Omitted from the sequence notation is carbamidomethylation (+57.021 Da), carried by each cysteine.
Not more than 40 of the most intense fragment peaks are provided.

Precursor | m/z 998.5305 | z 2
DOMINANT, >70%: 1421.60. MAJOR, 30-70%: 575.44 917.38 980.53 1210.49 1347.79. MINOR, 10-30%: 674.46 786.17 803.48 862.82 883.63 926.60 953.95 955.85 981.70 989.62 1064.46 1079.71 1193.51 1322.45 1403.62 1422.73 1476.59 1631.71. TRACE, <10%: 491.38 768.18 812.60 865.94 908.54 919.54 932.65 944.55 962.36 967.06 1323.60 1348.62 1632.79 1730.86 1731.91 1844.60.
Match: ASITFEHMFEEVPIVIK[Label:13C(6)], confident, 99%
Modified residues: a heavy SILAC label on K17
Chemical formula: C87[13C]6H144N20O26S
Error: -0.9 ppm
Share of listed intensity explained: 75%
Species: Mus musculus
Observed mass: 1995.046 Da
Residues whose order the peaks leave open: A1-S2, F5-E6, P13-I14, I16-K17
Fragment matches: y5 (575.44), y6 (674.46), y7 (803.48), y8 (932.65), y9 (1079.71), y10 (1210.49), y11 (1347.79), y13++ (812.60), y14++ (862.82), y15++ (919.54), b8 (917.38), b9 (1064.46), b10 (1193.51), b11 (1322.45), b12 (1421.60), b14 (1631.71), b15 (1730.86), b15++ (865.94), y16-H2O++ (953.95), b7-H2O (768.18), b12-H2O (1403.62), parent-H2O++ (989.62), b11 iso1 (1323.60), y11 iso1 (1348.62), b12 iso1 (1422.73), b14 iso1 (1632.79), b15 iso1 (1731.91)

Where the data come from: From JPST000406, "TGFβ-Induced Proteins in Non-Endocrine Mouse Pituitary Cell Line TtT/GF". The sample material stems from Mus musculus. Enzyme used for proteolysis: trypsin. The measurements were made on LTQ Orbitrap. Low-resolution MS/MS; allow 0.5 m/z on fragment masses.